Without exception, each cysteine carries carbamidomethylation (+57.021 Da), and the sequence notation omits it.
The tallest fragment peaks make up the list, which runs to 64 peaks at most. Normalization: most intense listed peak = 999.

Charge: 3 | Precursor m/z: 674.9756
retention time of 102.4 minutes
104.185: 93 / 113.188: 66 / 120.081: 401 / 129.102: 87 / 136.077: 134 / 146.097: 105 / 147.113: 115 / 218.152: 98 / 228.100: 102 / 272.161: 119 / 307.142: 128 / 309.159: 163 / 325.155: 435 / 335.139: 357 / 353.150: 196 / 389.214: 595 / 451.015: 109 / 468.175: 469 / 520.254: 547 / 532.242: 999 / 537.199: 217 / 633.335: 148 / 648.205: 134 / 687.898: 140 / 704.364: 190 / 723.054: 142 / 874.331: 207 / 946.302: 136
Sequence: (ac)-YFDSFGDLSSASAIMGNAK
Estimated probability: 85%
Not ruled out: anything else (prob. 15%)
Chemical formula: C89H131N21O31S; Calculated mass: 2021.9041 Da; Intensity explained: 65%; Measured neutral mass: 2021.905 Da; Order not shown by the fragments: Y1-F2, S4-D7, L8-S12, G16-N17
Interpreted peaks: 147.113 y1, 218.152 y2, 389.214 y4, 520.254 y5, 633.335 y6, 704.364 y7, 353.150 b2, 468.175 b3, 874.331 b7, 129.102 y1-H2O, 335.139 b2-H2O, 537.199 b4-H2O, 325.155 a2, 272.161 int(SAI), 120.081 immonium F, 136.077 immonium Y

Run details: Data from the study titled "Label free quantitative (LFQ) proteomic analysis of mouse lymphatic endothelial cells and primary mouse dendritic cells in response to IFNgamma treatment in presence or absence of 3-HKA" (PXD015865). Taxon: Mus musculus. Cell lysates separated by 1D SDS-PAGE, 8 gel bands per lane, in-gel reduction, alkylation and trypsin/Lys-C/GluC digestion, C18 desalting; nanoLC 120 min gradient, Q Exactive HF, DDA, positive mode. The sample: extract: total cell lysate, 1D gel bands. The peptides come from proteins digested with trypsin.